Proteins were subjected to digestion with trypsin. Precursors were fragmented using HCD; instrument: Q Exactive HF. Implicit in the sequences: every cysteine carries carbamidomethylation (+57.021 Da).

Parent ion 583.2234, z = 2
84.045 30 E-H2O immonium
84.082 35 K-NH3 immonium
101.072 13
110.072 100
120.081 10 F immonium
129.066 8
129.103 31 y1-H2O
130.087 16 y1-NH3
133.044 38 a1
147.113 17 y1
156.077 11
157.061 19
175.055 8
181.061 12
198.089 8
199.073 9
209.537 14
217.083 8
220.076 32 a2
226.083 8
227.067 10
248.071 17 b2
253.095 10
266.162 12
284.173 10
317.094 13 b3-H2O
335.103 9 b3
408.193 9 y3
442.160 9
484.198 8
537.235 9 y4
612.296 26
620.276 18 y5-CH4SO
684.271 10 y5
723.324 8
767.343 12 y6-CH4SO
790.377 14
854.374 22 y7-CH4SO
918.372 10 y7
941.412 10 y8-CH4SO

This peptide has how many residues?
It contains 9 residues.

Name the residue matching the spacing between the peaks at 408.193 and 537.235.
Observed 129.042, residue mass 129.043, matched to glutamate (E).

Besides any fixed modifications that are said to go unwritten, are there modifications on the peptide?
Yes, list oxidation on M5 and oxidation on M8.

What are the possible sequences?
1. CSSFM[Oxidation]ENM[Oxidation]K: very strong, 99%